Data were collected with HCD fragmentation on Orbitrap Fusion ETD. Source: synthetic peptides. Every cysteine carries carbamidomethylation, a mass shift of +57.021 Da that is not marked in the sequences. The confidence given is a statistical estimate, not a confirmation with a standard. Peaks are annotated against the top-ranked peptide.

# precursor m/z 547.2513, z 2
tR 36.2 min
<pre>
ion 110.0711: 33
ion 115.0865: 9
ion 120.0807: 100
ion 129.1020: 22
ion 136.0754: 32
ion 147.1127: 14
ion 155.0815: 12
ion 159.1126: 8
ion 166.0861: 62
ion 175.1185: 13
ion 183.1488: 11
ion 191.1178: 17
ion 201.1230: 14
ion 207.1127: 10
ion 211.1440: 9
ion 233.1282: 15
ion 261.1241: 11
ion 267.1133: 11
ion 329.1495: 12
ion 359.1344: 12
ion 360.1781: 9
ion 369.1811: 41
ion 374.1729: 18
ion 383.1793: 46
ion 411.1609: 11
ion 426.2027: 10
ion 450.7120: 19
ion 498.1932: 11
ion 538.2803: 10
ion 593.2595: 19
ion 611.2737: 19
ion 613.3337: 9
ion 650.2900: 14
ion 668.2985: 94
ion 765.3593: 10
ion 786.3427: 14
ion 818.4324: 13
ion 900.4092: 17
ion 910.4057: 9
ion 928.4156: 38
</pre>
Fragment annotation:
ion	m/z
imm(F)	120.08
b7	668.30
y1	166.09
b8^2	383.18
b9	928.42
imm(H)	110.07
imm(Y)	136.08
b6	611.27
b8-H2O^2	374.17
a9	900.41
internal PY-CO	233.13
b7-H2O	650.29
internal SL	201.12
y2	329.15
internal GP	155.08
internal HE	267.11
b5	498.19
b4	411.16
internal PY	261.12
y3	426.20
b9-H2O	910.41
First choice: GSHESLGPYF
Confidence in the match: high, 99%
Runners-up: -
Modified residues: none; Mass error: +0.4 ppm; Share of listed intensity explained: 69%; Backbone bonds with an ion: 6 of 9; Peptide ends: one end was not made by the enzyme